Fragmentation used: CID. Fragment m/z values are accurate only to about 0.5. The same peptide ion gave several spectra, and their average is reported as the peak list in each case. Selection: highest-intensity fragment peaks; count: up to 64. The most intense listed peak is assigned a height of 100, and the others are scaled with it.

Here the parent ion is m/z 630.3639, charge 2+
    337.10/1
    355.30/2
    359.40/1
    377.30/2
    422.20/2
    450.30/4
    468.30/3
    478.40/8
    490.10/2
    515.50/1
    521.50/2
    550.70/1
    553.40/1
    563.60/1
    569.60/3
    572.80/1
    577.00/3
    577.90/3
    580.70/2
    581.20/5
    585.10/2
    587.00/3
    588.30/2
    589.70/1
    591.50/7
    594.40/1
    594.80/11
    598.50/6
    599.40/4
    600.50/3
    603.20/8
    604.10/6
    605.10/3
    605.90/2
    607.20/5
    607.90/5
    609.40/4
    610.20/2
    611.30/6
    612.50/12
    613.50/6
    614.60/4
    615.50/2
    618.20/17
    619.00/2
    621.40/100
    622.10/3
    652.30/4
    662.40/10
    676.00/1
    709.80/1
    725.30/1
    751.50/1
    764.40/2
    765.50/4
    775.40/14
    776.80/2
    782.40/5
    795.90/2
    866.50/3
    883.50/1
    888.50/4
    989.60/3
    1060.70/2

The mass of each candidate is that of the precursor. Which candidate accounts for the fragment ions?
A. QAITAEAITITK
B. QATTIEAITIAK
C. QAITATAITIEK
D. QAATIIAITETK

Answer D: QAATIIAITETK. Matched b and y fragment ions: 3 for A, 2 for B, 4 for C and 11 for D.

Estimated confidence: 99%
Fragment ions: y4 = 478.40, y5 +I = 591.50, y6 +A = 662.40, y7 +I = 775.40, y8 +I = 888.50, y9 +T = 989.60, y10 +A = 1060.70, b6 = 598.50, b8 +AI = 782.40, b5-NH3 = 468.30, b7-NH3 = 652.30, b8-NH3 = 765.50, b9-NH3 = 866.50, p-H2O^2 = 621.40